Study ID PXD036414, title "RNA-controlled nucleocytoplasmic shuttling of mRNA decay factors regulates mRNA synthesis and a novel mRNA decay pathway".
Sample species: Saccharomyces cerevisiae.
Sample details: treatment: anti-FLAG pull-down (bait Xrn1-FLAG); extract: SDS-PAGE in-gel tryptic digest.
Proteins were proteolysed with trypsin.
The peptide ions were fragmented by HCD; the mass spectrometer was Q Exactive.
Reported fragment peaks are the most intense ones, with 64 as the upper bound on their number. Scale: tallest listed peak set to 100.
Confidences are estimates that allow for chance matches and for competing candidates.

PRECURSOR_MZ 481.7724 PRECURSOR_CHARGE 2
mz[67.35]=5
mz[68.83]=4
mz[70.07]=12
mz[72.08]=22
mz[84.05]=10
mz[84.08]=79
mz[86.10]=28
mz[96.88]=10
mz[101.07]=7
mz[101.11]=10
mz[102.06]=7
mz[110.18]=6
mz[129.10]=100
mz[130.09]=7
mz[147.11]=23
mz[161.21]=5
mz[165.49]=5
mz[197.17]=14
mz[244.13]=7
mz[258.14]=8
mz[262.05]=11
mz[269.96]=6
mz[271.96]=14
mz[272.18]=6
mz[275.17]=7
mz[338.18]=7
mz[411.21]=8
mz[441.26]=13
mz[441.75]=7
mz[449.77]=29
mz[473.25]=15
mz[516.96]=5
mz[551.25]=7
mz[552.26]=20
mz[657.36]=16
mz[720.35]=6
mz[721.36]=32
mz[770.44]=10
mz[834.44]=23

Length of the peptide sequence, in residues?
A total of 8 residues.

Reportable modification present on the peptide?
Yes, the following: oxidation on M5.

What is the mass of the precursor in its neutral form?
961.530 Da, which is the difference m/z − 1.00728 multiplied by 2.

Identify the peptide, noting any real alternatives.
KLGIM(+15.99)EQK (prob. 99%)

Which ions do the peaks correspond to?
147.11 y1, 275.17 y2, 551.25 y4, 721.36 y6, 834.44 y7, 129.10 y1-H2O, 130.09 y1-NH3, 258.14 y2-NH3, 657.36 y6-CH4SO, 770.44 y7-CH4SO, 101.11 a1, 449.77 precursor-CH4SO^2+, 473.25 precursor-NH3^2+, 84.05 E-H2O immonium, 84.08 K-NH3 immonium, 86.10 L/I immonium, 101.07 Q immonium, 102.06 E immonium

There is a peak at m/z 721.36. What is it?
The ion observed at m/z 721.36 is y6. It represents the last 6 residues (GIMEQK), charge 1+.